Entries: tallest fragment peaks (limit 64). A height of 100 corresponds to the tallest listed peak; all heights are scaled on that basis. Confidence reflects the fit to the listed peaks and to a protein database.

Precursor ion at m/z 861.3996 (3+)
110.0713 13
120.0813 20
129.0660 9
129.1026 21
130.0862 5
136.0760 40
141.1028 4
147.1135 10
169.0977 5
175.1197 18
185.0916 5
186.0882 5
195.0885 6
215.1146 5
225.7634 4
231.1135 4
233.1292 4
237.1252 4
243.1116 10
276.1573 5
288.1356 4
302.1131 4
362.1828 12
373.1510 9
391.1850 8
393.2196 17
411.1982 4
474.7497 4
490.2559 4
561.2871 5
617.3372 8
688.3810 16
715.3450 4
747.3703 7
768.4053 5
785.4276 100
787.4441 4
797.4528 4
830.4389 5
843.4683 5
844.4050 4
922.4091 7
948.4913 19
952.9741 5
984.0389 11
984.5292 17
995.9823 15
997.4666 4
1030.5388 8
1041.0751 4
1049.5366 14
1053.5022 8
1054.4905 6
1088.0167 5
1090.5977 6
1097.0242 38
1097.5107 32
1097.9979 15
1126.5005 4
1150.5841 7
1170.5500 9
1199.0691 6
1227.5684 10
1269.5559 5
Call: GAGGFSDSSRPYSYTTYPANQISR, probability 99%
Formula: C112H164N32O39 | Calculated mass: 2581.1833 Da | Error: -2.5 ppm | Explained intensity: 60% | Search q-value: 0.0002 | Order taken from the database: G1-A2, S8-R10, P11-S13, N20-S23
Peaks accounted for: imm. F 120.0813 | b2 129.0660 | imm. Y 136.0760 | PA-CO internal 141.1028 | PA internal 169.0977 | y1 175.1197 | b3 186.0882 | a4 215.1146 | b4 243.1116 | y7++ 393.2196 | PANQ internal 411.1982 | y8++ 474.7497 | y5 617.3372 | y6 688.3810 | y7-NH3 768.4053 | y7 785.4276 | b10 922.4091 | y8 948.4913 | y17++ 995.9823 | y9 1049.5366 | y18++ 1053.5022 | y19-H2O++ 1088.0167 | y19++ 1097.0242 | y10 1150.5841 | y20++ 1170.5500 | y21++ 1199.0691 | y22++ 1227.5684 | b13 1269.5559

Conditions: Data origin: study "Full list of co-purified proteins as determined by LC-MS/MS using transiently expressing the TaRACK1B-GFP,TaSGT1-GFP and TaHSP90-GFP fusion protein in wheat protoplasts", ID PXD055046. This one is from Triticum aestivum. The sample: material: protoplasts; genotype: transient expression of TaSGT1-GFP; treatment: bait TaSGT1-GFP; time: 16 h after transfection; extract: immunoprecipitation eluate. The protein sample was treated with trypsin for digestion. Note that fragmentation was by HCD.